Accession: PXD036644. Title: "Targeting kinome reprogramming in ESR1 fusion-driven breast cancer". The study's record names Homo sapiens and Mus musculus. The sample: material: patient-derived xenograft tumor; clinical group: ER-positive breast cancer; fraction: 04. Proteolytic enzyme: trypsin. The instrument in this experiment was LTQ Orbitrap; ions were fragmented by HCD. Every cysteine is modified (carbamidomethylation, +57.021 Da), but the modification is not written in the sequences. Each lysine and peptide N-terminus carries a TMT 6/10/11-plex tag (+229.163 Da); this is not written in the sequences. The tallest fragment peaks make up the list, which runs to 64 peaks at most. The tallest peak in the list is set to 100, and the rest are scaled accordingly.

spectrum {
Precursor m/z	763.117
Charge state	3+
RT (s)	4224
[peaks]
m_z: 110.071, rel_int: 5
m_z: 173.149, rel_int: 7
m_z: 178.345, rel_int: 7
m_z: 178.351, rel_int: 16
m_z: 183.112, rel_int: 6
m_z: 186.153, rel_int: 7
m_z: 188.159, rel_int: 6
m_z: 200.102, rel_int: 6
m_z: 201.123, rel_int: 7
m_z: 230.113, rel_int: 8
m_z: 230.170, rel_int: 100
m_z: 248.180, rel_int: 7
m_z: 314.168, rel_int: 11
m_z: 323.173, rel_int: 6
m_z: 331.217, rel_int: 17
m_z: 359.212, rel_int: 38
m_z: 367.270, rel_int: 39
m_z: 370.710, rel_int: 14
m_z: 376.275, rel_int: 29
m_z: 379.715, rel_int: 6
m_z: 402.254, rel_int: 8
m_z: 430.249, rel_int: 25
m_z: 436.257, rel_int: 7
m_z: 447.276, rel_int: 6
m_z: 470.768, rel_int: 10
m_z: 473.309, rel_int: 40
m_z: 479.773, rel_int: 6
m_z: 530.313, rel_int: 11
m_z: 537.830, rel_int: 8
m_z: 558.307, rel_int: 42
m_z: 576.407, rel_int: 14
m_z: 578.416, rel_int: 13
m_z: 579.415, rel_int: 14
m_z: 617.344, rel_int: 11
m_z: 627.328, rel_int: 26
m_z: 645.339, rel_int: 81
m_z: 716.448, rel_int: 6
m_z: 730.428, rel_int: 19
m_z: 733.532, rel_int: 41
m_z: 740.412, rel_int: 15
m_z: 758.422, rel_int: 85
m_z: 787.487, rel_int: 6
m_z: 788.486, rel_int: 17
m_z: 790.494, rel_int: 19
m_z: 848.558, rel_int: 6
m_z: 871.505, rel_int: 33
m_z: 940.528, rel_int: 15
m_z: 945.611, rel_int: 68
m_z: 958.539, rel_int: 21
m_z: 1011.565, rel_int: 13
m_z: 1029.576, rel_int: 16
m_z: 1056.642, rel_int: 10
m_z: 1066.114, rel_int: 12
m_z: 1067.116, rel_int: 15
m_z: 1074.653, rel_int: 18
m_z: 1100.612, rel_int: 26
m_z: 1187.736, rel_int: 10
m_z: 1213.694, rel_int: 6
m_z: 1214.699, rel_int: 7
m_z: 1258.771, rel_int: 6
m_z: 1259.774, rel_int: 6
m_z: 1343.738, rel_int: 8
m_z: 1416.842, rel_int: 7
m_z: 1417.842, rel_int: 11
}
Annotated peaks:
| m/z | ion |
|---|---|
| 183.112 | SL-H2O internal |
| 200.102 | AQ internal |
| 201.123 | SL internal |
| 230.113 | SAA internal |
| 230.170 | intact tag |
| 314.168 | AIE internal |
| 331.217 | a1 |
| 359.212 | b1 |
| 367.270 | y2^2 |
| 376.275 | y1 |
| 402.254 | a2 |
| 430.249 | b2 |
| 473.309 | y4^2 |
| 530.313 | a3 |
| 537.830 | y5^2 |
| 558.307 | b3 |
| 617.344 | a4 |
| 627.328 | b4-H2O |
| 645.339 | b4 |
| 730.428 | a5 |
| 733.532 | y2 |
| 740.412 | b5-H2O |
| 758.422 | b5 |
| 848.558 | y3 |
| 871.505 | b6 |
| 940.528 | b7-H2O |
| 945.611 | y4 |
| 958.539 | b7 |
| 1011.565 | b8-H2O |
| 1029.576 | b8 |
| 1056.642 | y5-H2O |
| 1074.653 | y5 |
| 1100.612 | b9 |
| 1187.736 | y6 |
| 1213.694 | b10 |
| 1214.699 | b10+i |
| 1258.771 | y7 |
| 1259.774 | y7+i |
| 1416.842 | y9 |
| 1417.842 | y9+i |
ID: EAQSLISAAIEPDKK, firm
Modifications: only the fixed ones; Theoretical neutral mass: 2286.3403 Da; Intensity explained: 80%; Bond coverage: 14 of 14; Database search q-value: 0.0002; Measured neutral mass: 2286.329 Da